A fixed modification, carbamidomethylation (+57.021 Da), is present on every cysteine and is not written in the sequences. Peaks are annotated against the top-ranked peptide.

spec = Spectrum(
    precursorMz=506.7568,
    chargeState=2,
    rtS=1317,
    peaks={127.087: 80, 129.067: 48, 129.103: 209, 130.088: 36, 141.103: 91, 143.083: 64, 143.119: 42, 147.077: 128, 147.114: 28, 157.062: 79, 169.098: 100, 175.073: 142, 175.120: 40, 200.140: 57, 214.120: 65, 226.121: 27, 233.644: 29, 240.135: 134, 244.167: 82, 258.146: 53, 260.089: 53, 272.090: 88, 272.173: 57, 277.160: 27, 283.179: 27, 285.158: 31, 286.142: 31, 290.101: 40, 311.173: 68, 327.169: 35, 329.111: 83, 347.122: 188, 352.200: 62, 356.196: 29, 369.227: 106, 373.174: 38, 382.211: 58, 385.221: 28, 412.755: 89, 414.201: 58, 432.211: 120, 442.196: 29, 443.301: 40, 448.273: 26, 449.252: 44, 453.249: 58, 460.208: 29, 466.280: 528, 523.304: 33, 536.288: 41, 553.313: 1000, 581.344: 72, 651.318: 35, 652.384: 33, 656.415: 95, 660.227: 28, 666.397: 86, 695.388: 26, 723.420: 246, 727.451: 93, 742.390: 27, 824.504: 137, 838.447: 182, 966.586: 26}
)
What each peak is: 147.077 = a2, 157.062 = b2-H2O, 175.073 = b2, 175.120 = y1, 240.135 = internal GIS-H2O, 258.146 = internal GIS, 260.089 = internal SDG, 272.090 = b3-H2O, 272.173 = y2, 277.160 = y5^2+, 286.142 = internal DGI, 290.101 = b3, 329.111 = b4-H2O, 347.122 = b4, 352.200 = y3-NH3, 369.227 = y3, 373.174 = internal SDGI, 432.211 = a5, 442.196 = b5-H2O, 448.273 = y4-H2O, 449.252 = y4-NH3, 460.208 = b5, 466.280 = y4, 536.288 = y5-NH3, 553.313 = y5, 666.397 = y6, 723.420 = y7, 838.447 = y8
Shortlist:
- SSDGISPPPR: 99%
Mods: none; Chemical formula: C42H69N13O16; Matched intensity: 64%; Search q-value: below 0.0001; Taxon: Trichoplusia ni; Residues the ladder does not order: none

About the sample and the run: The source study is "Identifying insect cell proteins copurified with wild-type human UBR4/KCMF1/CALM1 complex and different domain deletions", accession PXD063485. Sample from Trichoplusia ni. Experimental condition: strain: High Five cells; material: purified recombinant human UBR4/KCMF1/CALM1 complex with copurified insect proteins; extract: HisTrap affinity and size-exclusion purification. Peptides were generated by digestion with trypsin. How were the spectra acquired? On Orbitrap Exploris 480, using HCD.